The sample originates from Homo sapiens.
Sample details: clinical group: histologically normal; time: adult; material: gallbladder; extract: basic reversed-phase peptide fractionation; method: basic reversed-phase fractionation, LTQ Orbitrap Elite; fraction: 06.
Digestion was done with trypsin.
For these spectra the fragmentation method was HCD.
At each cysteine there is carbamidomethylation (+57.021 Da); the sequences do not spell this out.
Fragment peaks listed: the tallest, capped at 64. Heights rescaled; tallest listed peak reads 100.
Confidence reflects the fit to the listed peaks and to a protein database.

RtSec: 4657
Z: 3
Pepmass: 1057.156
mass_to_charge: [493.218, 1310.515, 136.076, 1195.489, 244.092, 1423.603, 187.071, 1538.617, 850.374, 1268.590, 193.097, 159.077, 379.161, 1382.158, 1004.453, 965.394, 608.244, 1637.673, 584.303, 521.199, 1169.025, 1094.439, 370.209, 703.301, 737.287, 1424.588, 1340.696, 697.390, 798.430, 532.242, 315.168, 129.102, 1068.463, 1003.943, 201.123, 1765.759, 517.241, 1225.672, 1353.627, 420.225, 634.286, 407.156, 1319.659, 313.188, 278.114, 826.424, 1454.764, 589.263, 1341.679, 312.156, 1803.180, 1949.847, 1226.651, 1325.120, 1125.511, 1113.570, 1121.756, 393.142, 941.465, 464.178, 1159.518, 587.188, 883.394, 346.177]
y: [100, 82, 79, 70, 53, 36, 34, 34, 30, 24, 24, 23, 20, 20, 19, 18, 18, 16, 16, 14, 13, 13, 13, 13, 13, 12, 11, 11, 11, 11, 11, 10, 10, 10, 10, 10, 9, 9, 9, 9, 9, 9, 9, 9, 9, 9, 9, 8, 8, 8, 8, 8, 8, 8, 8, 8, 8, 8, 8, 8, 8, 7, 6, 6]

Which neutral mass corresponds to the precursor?
Using (m/z − 1.00728) × 3, the mass is 3168.446 Da.

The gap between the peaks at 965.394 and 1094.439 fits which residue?
The residue matching the gap of 129.045 is glutamate (E), residue mass 129.043.

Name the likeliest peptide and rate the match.
DAGYGGLSLSIEGPSKVDIN(+0.98)TEDLEDGTCR (prob. 99%)

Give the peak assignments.
136.08 -> Y immonium | 159.08 -> a2+ | 187.07 -> b2+ | 201.12 -> int LS | 244.09 -> b3+ | 278.11 -> int GYG | 313.19 -> int PSK | 315.17 -> int GGLS | 370.21 -> int GPSK | 379.16 -> a4+ | 407.16 -> b4+ | 464.18 -> b5+ | 493.22 -> y4+ | 521.20 -> b6+ | 608.24 -> y5+ | 634.29 -> b7+ | 703.30 -> b8-H2O+ | 737.29 -> y6+ | 850.37 -> y7+ | 883.39 -> y15++ | 965.39 -> y8+ | 1003.94 -> y18++ | 1004.45 -> y18++ iso1 | 1068.46 -> y19++ | 1094.44 -> y9+ | 1159.52 -> y21-H2O++ | 1195.49 -> y10+ | 1268.59 -> y23++ | 1310.52 -> y11+ | 1325.12 -> y24++ | 1353.63 -> y25++ | 1382.16 -> y26++ | 1423.60 -> y12+ | 1538.62 -> y13+ | 1637.67 -> y14+ | 1765.76 -> y15+ | 1949.85 -> y17+